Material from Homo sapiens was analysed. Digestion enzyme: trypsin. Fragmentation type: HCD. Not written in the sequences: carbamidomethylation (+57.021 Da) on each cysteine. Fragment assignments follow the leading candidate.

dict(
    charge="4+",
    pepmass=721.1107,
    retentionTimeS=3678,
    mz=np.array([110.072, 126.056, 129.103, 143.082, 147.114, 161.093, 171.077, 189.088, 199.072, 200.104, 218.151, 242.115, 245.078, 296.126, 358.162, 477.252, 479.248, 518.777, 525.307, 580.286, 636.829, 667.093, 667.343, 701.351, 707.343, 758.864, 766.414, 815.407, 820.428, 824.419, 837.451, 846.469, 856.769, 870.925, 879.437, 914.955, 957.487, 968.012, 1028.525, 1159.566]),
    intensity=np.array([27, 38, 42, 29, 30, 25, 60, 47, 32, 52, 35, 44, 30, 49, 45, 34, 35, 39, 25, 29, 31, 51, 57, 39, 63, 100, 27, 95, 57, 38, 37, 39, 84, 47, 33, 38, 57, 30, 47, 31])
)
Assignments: 147.114 y1, 218.151 y2, 477.252 y4, 707.343 y6, 820.428 y7, 957.487 y8, 479.248 y8 2+, 1028.525 y9, 1159.566 y10, 580.286 y10 2+, 636.829 y11 2+, 701.351 y12 2+, 758.864 y13 2+, 815.407 y14 2+, 879.437 y15 2+, 914.955 y16 2+, 856.769 y24 3+, 667.093 y25 4+, 824.419 b8, 129.103 y1-H2O, 870.925 y15-NH3 2+, 199.072 b2-H2O, 296.126 b3-H2O, 189.088 a2, 143.082 internal AA, 200.104 internal AQ, 245.078 internal DE, 358.162 internal LDE, 110.072 imm(H), 667.343 y25 4+ iso1
Proposed peptide: ESPPPSKTSAAAQLDELMAHLTEMQAK
P(correct): 0.99
Precursor mass error: +4.8 ppm; Matched intensity: 79%; Bond coverage: 17 of 26; Precursor neutral mass: 2880.414 Da; Residues the ladder does not order: E1-S2, P4-T8, S9-A11, T22-E23, M24-Q25